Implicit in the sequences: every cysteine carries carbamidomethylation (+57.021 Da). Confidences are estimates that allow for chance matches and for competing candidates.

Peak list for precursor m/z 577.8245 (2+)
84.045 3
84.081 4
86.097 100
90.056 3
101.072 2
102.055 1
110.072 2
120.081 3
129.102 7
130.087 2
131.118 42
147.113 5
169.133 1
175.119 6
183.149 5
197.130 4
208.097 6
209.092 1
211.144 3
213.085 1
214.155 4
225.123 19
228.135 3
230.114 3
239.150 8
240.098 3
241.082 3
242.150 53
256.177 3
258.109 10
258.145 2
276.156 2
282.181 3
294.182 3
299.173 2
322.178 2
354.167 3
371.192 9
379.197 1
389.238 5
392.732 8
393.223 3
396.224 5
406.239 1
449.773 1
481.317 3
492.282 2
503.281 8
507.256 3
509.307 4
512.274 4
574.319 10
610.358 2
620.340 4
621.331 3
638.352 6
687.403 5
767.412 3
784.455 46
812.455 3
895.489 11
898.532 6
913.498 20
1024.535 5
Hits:
1. LQEPLANLEK | 99%
Theoretical neutral mass: 1153.6343 Da; Mass error: +0.1 ppm; Backbone bonds with an ion: 8 of 9; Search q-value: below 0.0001; Source protein: Lipoprotein (MXAN_4966, Q1D2K1); Location: 65-74; Species: Myxococcus xanthus; Observed mass: 1153.634 Da; Residues the ladder does not order: L1-Q2
Ions assigned:
imm. E-H2O	84.045
imm. K-NH3	84.081
imm. L/I	86.097
imm. Q	101.072
imm. E	102.055
y1-H2O	129.102
y1-NH3	130.087
y1	147.113
internal-PL-CO	183.149
internal-PL	211.144
a2	214.155
b2-NH3	225.123
internal-NL	228.135
internal-QE-CO	230.114
internal-QE-H2O	240.098
b2	242.150
internal-QE	258.109
y2-H2O	258.145
y2	276.156
internal-PLA	282.181
internal-LAN	299.173
b3-NH3	354.167
b3	371.192
y3	389.238
y7^2	392.732
internal-PLAN	396.224
y4	503.281
internal-PLANL	509.307
y9-H2O^2	512.274
y5	574.319
internal-PLANLE	638.352
y6	687.403
y7	784.455
y8-H2O	895.489
y8	913.498
y9-NH3	1024.535

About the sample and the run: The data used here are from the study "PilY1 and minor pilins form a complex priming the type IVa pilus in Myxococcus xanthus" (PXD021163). This one is from Myxococcus xanthus DK 1622. Recorded for this sample: strain: DK1622 derivative. The digest was prepared with trypsin. The instrument was Q Exactive.